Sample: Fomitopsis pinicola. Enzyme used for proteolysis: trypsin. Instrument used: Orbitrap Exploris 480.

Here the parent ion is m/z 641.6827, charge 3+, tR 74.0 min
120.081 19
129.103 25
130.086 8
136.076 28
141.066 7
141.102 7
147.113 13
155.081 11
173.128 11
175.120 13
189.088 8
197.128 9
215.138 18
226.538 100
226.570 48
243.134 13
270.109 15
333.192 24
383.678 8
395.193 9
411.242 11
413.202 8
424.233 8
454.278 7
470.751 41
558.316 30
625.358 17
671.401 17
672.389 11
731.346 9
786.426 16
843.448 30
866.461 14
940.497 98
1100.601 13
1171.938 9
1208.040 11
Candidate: VPESVITASVPGDIFVHR (near certain, 99%)
Monoisotopic mass: 1922.0262 Da
Neutral mass: 1922.026 Da
Identified fragments: y1 (175.120), y3 (411.242), y4 (558.316), y5 (671.401), y6 (786.426), y7 (843.448), y8 (940.497), y8^2 (470.751), b2 (197.128), b4 (413.202), b6 (625.358), b4-H2O (395.193), b9-H2O (866.461), internal PG (155.081), internal IT (215.138), internal PGD (270.109), imm(F) (120.081)